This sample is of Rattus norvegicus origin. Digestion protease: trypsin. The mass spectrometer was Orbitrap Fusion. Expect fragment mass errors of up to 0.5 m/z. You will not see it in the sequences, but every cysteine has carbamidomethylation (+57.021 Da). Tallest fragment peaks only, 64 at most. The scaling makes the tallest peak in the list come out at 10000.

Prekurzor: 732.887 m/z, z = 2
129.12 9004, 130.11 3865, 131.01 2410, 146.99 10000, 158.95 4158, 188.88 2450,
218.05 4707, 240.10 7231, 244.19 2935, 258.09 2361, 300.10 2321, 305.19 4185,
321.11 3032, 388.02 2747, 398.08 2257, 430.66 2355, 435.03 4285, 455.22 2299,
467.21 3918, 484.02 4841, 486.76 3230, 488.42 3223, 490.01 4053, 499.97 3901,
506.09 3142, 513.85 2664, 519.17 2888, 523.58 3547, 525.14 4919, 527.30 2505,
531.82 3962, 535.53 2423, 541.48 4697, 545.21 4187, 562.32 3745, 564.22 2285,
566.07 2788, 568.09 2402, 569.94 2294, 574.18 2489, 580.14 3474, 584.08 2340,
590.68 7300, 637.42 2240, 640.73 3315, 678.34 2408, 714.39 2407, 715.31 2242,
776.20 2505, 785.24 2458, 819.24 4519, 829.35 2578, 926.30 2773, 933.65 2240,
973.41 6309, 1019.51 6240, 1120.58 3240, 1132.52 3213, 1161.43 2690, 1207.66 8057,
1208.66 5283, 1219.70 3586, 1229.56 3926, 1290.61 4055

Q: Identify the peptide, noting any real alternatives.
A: GTVSTSSRPVSTSAK
ID confidence: near certain, 99%

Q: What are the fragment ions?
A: {"y1": 146.99, "y2": 218.05, "y3": 305.19, "y10": 1019.51, "y11": 1120.58, "y12": 1207.66, "b2": 158.95, "b3": 258.09, "b8": 776.20, "y1-H2O": 129.12, "y6-H2O": 574.18, "b3-H2O": 240.10, "b13-H2O": 1229.56, "y12 M+1": 1208.66}

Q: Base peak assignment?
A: Assignment for m/z 146.99: y1, i.e. the last residue (K), charge 1+.

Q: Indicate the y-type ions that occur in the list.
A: y1, y2, y3, y10, y11 and y12.